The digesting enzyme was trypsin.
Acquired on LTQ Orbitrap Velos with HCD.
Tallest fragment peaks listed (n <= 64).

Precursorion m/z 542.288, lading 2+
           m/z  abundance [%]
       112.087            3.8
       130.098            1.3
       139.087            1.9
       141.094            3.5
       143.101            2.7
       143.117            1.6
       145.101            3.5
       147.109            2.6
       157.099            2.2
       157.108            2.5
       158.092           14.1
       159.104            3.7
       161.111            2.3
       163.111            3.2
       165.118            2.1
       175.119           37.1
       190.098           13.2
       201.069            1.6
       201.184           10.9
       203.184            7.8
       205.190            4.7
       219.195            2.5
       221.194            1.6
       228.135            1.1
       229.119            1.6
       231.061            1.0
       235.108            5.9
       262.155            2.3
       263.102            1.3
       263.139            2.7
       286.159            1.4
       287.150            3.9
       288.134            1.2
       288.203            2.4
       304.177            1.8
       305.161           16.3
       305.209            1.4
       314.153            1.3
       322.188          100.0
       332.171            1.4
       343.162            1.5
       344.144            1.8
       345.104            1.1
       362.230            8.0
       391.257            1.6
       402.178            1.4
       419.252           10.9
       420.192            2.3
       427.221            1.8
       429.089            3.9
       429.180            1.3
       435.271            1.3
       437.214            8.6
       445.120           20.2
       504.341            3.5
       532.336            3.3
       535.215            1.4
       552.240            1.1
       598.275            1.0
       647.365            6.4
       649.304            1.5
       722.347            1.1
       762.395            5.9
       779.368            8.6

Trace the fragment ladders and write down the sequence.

The precursor at m/z 542.288, charge 2+, has a neutral mass of 1082.561 Da.

With water plus a proton (19.018) as the starting point, the y ladder from the C-terminus reads:
y1 175.119: +156.101 = R
y2 322.188: +147.069 = F
y3 437.214: +115.026 = D
y4 552.240: +115.026 = D
y6 722.347: +170.107 = a gap that may be A + V, or G + L/I (this step gives no order)
Gap between the last y ion and the whole peptide (MH+): 361.22 = G with the terminal +304.21

Here is the b series, read from the N-terminus and starting from a proton (1.007):
b1 362.230: +361.223 = G with the terminal +304.21
b2 419.252: +57.022 = G
b3 532.336: +113.084 = L/I
b4 647.365: +115.029 = D
b5 762.395: +115.030 = D
Step from the final b ion to the whole peptide (MH+ - H2O): 303.16 = a gap that may be F + R (this step gives no order)

With a calculated mass of 1082.566 Da, (itraq8)-GGLDDFR is the matched peptide. The ladders do not distinguish L from I.

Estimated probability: 99%
Assigned peaks: {"y2": 322.188, "y1": 175.119, "y2-NH3": 305.161, "y1-NH3": 158.092, "b2": 419.252, "y3": 437.214, "b1": 362.230, "b4": 647.365, "internal-DF-CO": 235.108, "b5": 762.395, "immonium R-NH3": 112.087, "a3": 504.341, "b3": 532.336, "y1-H2O": 157.108, "y3-NH3": 420.192, "internal-LDD": 344.144, "y2-H2O": 304.177, "internal-LD": 229.119, "a2": 391.257, "y4-NH3": 535.215, "cleaved tag": 305.209, "internal-DF": 263.102, "y6": 722.347, "y4": 552.240, "internal-DD": 231.061}